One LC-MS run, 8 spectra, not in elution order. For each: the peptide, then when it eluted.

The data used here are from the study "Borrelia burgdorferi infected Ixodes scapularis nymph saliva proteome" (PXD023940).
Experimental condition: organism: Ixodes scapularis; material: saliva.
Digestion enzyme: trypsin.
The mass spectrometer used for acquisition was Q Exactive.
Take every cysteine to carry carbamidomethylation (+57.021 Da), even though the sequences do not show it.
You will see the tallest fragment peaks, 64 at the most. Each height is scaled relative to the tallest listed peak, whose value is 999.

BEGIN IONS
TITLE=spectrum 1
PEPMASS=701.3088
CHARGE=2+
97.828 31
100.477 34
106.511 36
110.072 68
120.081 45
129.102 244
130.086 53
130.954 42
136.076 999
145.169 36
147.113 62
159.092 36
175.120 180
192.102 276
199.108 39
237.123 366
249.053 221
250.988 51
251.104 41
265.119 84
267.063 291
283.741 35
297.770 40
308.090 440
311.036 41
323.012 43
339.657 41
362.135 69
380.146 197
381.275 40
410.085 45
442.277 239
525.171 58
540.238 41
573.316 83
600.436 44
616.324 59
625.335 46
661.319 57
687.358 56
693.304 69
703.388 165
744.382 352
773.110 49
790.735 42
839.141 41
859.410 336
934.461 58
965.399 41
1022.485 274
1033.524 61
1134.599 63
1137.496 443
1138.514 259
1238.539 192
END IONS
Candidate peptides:
#1 YTDYDGNMGPLR - high
Assigned peaks: y1+ (175.120) | y4+ (442.277) | y5+ (573.316) | y6+ (687.358) | y7+ (744.382) | y8+ (859.410) | y9+ (1022.485) | y10+ (1137.496) | y11+ (1238.539) | b2+ (265.119) | b3+ (380.146) | b3-H2O+ (362.135) | a2+ (237.123) | imm(Y) (136.076)
Recorded at 61.7 min

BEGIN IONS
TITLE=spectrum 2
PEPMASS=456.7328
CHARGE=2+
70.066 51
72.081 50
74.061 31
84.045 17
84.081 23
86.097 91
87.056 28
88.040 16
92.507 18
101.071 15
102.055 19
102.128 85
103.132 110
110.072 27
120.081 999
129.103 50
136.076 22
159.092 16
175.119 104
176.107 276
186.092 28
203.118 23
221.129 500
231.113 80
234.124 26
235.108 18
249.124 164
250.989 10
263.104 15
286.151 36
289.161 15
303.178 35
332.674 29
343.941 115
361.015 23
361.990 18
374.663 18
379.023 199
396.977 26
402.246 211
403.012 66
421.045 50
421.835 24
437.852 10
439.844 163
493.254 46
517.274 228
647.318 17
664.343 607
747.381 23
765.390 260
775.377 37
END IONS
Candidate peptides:
#1 FTFDVQR - high
Assigned peaks: y1+ (175.119) | y2+ (303.178) | y3+ (402.246) | y4+ (517.274) | y5+ (664.343) | y5++ (332.674) | y6+ (765.390) | b2+ (249.124) | y2-NH3+ (286.151) | y5-NH3+ (647.318) | y6-H2O+ (747.381) | b2-H2O+ (231.113) | a2+ (221.129) | internal FD-CO (235.108) | internal FD (263.104) | imm(V) (72.081) | imm(T) (74.061) | imm(Q-NH3) (84.045) | imm(D) (88.040) | imm(Q) (101.071) | imm(F) (120.081)
Recorded at 66.4 min

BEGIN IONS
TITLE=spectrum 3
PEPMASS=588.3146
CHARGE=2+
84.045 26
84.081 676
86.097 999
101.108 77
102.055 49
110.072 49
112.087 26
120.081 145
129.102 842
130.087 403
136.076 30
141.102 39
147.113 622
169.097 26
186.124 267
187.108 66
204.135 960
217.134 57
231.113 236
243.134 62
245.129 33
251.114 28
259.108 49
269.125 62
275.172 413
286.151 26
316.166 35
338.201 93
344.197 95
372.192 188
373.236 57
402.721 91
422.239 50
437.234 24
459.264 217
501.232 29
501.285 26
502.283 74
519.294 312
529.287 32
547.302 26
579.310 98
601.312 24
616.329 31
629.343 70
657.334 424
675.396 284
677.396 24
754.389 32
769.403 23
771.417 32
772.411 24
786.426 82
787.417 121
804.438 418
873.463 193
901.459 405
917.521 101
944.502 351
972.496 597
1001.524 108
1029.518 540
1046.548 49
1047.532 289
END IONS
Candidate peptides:
#1 (pyro)-QFIERPFAGK - high
Assigned peaks: y1+ (147.113) | y2+ (204.135) | y3+ (275.172) | y4+ (422.239) | y5+ (519.294) | y6+ (675.396) | y6++ (338.201) | y7+ (804.438) | y7++ (402.721) | y8+ (917.521) | y8++ (459.264) | b2+ (259.108) | b3+ (372.192) | b4+ (501.232) | b5+ (657.334) | b6+ (754.389) | b7+ (901.459) | b8+ (972.496) | b9+ (1029.518) | y1-H2O+ (129.102) | y1-NH3+ (130.087) | y2-H2O+ (186.124) | y2-NH3+ (187.108) | y7-H2O+ (786.426) | y7-NH3+ (787.417) | a1+ (84.045) | a2+ (231.113) | a3+ (344.197) | a5+ (629.343) | a7+ (873.463) | a8+ (944.502) | a9+ (1001.524) | precursor-H2O++ (579.310) | internal PF-CO (217.134) | internal IE (243.134) | internal PF (245.129) | internal ER (286.151) | internal PFA (316.166) | imm(K-NH3) (84.081) | imm(L/I) (86.097) | imm(K) (101.108) | imm(E) (102.055) | imm(R-NH3) (112.087) | imm(F) (120.081)
Recorded at 73.8 min

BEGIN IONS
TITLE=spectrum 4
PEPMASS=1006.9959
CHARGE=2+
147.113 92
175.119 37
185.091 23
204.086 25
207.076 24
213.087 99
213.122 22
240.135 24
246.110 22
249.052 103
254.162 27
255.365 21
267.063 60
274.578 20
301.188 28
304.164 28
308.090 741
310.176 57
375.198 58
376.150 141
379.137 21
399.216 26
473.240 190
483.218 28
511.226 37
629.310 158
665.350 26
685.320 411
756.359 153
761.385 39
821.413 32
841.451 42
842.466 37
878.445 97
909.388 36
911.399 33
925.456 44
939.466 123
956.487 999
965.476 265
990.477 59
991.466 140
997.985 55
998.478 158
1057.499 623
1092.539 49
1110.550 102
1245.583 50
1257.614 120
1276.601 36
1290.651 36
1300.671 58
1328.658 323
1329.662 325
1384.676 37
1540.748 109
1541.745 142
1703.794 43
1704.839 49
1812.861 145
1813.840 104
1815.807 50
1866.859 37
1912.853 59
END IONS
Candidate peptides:
#1 RPYPDIVDPGFAPDYYK - high
Assigned peaks: y1+ (147.113) | y2+ (310.176) | y3+ (473.240) | y5+ (685.320) | y6+ (756.359) | y9+ (1057.499) | y12+ (1384.676) | b2+ (254.162) | b5+ (629.310) | b7+ (841.451) | b8+ (956.487) | b10+ (1110.550) | b11+ (1257.614) | b12+ (1328.658) | b14+ (1540.748) | b15+ (1703.794) | b16+ (1866.859) | b3-H2O+ (399.216) | b8-NH3+ (939.466) | b10-H2O+ (1092.539) | a12+ (1300.671) | precursor-H2O++ (997.985) | precursor-NH3++ (998.478) | internal PD-CO (185.091) | internal PD (213.087) | internal YPD (376.150) | b12+ isotope (1329.662) | b14+ isotope (1541.745)
Recorded at 78.2 min

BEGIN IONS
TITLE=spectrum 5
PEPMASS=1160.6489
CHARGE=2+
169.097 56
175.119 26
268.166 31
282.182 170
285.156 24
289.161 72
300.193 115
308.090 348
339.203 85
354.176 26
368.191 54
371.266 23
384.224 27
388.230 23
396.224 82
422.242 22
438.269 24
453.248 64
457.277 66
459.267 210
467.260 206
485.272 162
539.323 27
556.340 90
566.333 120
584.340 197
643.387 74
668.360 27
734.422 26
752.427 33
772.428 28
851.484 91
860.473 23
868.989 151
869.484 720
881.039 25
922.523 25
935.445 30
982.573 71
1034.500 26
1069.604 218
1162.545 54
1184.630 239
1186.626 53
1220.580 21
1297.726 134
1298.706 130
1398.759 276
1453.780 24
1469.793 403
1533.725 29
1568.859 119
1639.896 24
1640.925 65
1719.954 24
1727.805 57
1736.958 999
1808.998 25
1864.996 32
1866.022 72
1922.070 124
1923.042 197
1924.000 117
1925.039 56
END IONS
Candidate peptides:
#1 VSLVGGAPAVATLDSLPEAIAVNR - high
Assigned peaks: y1+ (175.119) | y2+ (289.161) | y3+ (388.230) | y4+ (459.267) | y6+ (643.387) | y7+ (772.428) | y8+ (869.484) | y9+ (982.573) | y10+ (1069.604) | y11+ (1184.630) | y12+ (1297.726) | y13+ (1398.759) | y14+ (1469.793) | y15+ (1568.859) | y16+ (1639.896) | y17+ (1736.958) | y17++ (868.989) | y19+ (1864.996) | y20+ (1922.070) | b3+ (300.193) | b7+ (584.340) | b9+ (752.427) | b10+ (851.484) | b11+ (922.523) | y17-NH3+ (1719.954) | y17-NH3++ (860.473) | b2-H2O+ (169.097) | b3-H2O+ (282.182) | b5-H2O+ (438.269) | b7-H2O+ (566.333) | b9-H2O+ (734.422) | internal PAV (268.166) | internal AVN (285.156) | internal APAV (339.203)
Recorded at 102.1 min

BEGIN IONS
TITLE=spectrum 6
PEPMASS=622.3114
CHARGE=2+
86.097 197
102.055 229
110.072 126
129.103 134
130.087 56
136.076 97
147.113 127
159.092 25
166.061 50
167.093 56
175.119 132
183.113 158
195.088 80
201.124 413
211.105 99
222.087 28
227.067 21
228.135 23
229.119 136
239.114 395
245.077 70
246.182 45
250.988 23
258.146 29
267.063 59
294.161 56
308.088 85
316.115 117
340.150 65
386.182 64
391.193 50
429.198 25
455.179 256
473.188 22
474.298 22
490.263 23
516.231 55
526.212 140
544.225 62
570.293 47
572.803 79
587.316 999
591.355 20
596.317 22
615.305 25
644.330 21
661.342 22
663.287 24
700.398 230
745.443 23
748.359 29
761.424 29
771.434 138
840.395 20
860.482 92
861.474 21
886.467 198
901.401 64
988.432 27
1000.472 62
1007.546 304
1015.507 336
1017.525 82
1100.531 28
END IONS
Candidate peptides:
#1 EVEDALPVTDR - high
Assigned peaks: y1+ (175.119) | y3+ (391.193) | y4+ (490.263) | y5+ (587.316) | y5++ (294.161) | y6+ (700.398) | y7+ (771.434) | y8+ (886.467) | y9+ (1015.507) | b2+ (229.119) | b4+ (473.188) | b5+ (544.225) | y5-NH3+ (570.293) | b2-H2O+ (211.105) | b3-H2O+ (340.150) | b4-H2O+ (455.179) | b5-H2O+ (526.212) | a1+ (102.055) | a2+ (201.124) | a5+ (516.231) | internal ED-H2O (227.067) | internal ED (245.077) | internal EDA (316.115) | internal EDAL (429.198) | imm(L/I) (86.097)
Recorded at 57.1 min

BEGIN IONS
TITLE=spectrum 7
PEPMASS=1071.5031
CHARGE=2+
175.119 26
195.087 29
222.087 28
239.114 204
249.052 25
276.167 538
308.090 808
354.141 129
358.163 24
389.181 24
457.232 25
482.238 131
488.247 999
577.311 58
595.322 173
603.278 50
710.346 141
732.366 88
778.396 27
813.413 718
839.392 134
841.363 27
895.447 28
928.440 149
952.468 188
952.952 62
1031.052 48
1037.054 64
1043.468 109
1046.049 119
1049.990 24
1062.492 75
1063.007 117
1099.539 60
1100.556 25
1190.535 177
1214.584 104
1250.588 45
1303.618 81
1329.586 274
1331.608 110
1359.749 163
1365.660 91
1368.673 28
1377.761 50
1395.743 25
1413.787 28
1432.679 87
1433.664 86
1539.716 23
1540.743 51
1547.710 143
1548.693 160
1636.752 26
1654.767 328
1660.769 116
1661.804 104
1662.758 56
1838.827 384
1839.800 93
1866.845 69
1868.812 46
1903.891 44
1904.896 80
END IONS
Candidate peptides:
#1 THDKIDELFDDPLDPDTR - high
Assigned peaks: y1+ (175.119) | y2+ (276.167) | y4+ (488.247) | y5+ (603.278) | y7+ (813.413) | y8+ (928.440) | y9+ (1043.468) | y10+ (1190.535) | y11+ (1303.618) | y12+ (1432.679) | y13+ (1547.710) | y14+ (1660.769) | y16+ (1903.891) | b2+ (239.114) | b3+ (354.141) | b4+ (482.238) | b5+ (595.322) | b6+ (710.346) | b7+ (839.392) | b8+ (952.468) | b9+ (1099.539) | b10+ (1214.584) | b11+ (1329.586) | b13+ (1539.716) | b14+ (1654.767) | b16+ (1866.845) | b5-H2O+ (577.311) | b14-H2O+ (1636.752) | precursor-H2O++ (1062.492) | precursor-NH3++ (1063.007) | internal IDE (358.163) | y16+ isotope (1904.896)
Recorded at 82.0 min

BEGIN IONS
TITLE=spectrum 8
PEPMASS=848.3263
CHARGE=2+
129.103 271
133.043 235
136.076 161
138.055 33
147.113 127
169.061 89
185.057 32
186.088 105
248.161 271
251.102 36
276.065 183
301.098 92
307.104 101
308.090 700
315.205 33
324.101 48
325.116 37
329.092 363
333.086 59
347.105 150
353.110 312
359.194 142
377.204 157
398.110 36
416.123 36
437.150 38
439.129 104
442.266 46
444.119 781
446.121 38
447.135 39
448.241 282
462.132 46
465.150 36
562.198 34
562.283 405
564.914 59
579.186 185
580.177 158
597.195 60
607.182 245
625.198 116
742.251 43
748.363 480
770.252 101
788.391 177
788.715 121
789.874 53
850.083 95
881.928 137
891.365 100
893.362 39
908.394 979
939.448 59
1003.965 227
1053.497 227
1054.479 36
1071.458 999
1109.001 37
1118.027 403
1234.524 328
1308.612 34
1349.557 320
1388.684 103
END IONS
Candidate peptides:
#1 EGCDYYCWNAETK - high
Assigned peaks: y1+ (147.113) | y2+ (248.161) | y3+ (377.204) | y4+ (448.241) | y5+ (562.283) | y6+ (748.363) | y7+ (908.394) | y8+ (1071.458) | y9+ (1234.524) | y10+ (1349.557) | b3+ (347.105) | b4+ (462.132) | b5+ (625.198) | y1-H2O+ (129.103) | y3-H2O+ (359.194) | y7-NH3+ (891.365) | b2-H2O+ (169.061) | b3-H2O+ (329.092) | b4-H2O+ (444.119) | b5-H2O+ (607.182) | b6-H2O+ (770.252) | a5+ (597.195) | internal NA (186.088) | internal CD (276.065) | internal YC (324.101) | internal GCD (333.086) | internal CDY (439.129) | imm(C(cam)) (133.043) | imm(Y) (136.076)
Recorded at 65.0 min